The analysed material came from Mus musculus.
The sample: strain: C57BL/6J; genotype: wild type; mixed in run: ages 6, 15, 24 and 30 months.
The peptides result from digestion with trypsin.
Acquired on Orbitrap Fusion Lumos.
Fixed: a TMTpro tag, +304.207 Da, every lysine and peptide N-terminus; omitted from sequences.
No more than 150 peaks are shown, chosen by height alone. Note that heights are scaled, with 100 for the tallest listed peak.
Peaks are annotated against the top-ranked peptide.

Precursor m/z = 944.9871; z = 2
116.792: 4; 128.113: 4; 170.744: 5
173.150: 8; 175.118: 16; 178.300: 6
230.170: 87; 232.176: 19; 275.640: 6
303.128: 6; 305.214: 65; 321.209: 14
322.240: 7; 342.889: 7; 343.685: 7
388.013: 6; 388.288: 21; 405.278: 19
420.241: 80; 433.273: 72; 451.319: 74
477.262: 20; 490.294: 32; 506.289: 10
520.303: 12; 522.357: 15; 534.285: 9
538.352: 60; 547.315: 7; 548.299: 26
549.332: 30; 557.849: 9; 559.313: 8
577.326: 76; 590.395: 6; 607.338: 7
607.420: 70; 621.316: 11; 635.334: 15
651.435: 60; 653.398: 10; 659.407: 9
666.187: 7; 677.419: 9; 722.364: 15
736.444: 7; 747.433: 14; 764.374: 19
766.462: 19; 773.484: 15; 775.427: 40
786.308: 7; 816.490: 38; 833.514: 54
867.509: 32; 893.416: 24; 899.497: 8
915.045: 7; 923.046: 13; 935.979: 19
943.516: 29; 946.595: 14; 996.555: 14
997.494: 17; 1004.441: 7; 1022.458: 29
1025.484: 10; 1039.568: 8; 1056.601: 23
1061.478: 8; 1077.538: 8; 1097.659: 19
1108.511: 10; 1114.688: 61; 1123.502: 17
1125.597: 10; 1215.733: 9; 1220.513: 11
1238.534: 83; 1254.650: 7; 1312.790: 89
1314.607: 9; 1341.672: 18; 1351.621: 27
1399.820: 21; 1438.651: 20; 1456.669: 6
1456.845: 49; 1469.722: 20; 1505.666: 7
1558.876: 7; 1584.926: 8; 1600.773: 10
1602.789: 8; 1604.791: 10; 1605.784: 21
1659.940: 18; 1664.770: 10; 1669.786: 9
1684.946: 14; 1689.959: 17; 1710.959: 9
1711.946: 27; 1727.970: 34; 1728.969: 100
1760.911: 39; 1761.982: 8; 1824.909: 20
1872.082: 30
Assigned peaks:
  451.319 y1 +K
  538.352 y2 +S
  651.435 y3 +L
  766.462 y4 +N[Deamidated]
  867.509 y5 +T
  996.555 y6 +E
  1125.597 y7 +E
  1341.672 y9 +SE
  1469.722 y11 +GA
  420.241 b1 +D
  477.262 b2 +G
  548.299 b3 +A
  635.334 b4 +S
  764.374 b5 +E
  893.416 b6 +E
  1022.458 b7 +E
  1123.502 b8 +T
  1238.534 b9 +N[Deamidated]
  1351.621 b10 +L
  1438.651 b11 +S
  1004.441 b7-H2O
  1220.513 b9-H2O
  520.303 a3
  607.338 a4
  935.979 p-H2O²⁺
  305.214 cleaved tag
Match: DGASEEETN[Deamidated]LSK [0.99]
PTMs: deamidation on N9
Formula: C66[13C]14H131N15[15N]4O32
Matched intensity: 32%
Bonds covered: 11 of 11
Source protein: Carboxylesterase 1D (Ces1d, Q8VCT4)
Species: Mus musculus
Observed mass: 1887.960 Da
Order not shown by the fragments: none